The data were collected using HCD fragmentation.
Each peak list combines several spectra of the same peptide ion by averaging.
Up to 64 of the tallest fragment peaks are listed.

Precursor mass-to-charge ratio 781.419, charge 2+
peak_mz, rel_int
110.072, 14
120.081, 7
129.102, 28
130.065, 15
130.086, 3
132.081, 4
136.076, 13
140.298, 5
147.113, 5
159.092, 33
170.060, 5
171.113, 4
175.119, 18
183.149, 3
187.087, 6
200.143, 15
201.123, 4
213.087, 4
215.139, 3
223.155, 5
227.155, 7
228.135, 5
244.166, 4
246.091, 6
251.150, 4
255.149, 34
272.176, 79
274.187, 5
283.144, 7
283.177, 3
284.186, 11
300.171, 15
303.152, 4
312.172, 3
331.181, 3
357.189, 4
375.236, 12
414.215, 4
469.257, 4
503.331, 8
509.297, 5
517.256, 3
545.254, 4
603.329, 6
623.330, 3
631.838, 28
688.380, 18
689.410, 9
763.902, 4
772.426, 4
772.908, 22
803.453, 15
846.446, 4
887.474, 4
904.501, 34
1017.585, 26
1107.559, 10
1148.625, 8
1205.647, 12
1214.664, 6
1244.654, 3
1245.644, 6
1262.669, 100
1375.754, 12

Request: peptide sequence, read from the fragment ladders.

Since the precursor at m/z 781.419 has charge 2+, its neutral mass is 1560.823 Da.

y-ion ladder, read starting at the C-terminus, from H2O plus a proton (19.018):
y1 175.119: +156.101 = R
y2 274.187: +99.068 = V
y3 375.236: +101.049 = T
y4 503.331: +128.095 = K
y5 689.410: +186.079 = W
y6 803.453: +114.043 = N
y7 904.501: +101.048 = T
y8 1017.585: +113.084 = L/I
y9 1148.625: +131.040 = M
y10 1205.647: +57.022 = G
y11 1262.669: +57.022 = G
y12 1375.754: +113.085 = L/I
Final y -> MH+: 186.08 = W

b series, N-terminal residue first, counted from a proton (1.007):
b2 300.171: +299.164 = a gap that may be L/I + W (this step gives no order)
b3 357.189: +57.018 = G
b4 414.215: +57.026 = G
b5 545.254: +131.039 = M

The peptide WLGGMLTNWKTVR is the match, with a theoretical mass of 1560.824 Da. Caveat: nothing in these steps tells L from I.

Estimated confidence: 0.99
Peak labels: y1 (175.12); y2 (274.19); y3 (375.24); y4 (503.33); y5 (689.41); y6 (803.45); y7 (904.50); y8 (1017.59); y8++ (509.30); y9 (1148.63); y10 (1205.65); y10++ (603.33); y11 (1262.67); y11++ (631.84); y12 (1375.75); y12++ (688.38); b2 (300.17); b3 (357.19); b4 (414.22); b5 (545.25); y7-NH3 (887.47); y11-H2O (1244.65); y11-NH3 (1245.64); y11-NH3++ (623.33); a2 (272.18); a5 (517.26); prec-NH3++ (772.91); internal LG (171.11); internal TV (201.12); internal LT (215.14); internal LGG (228.14); internal GGM (246.09); imm. W (159.09)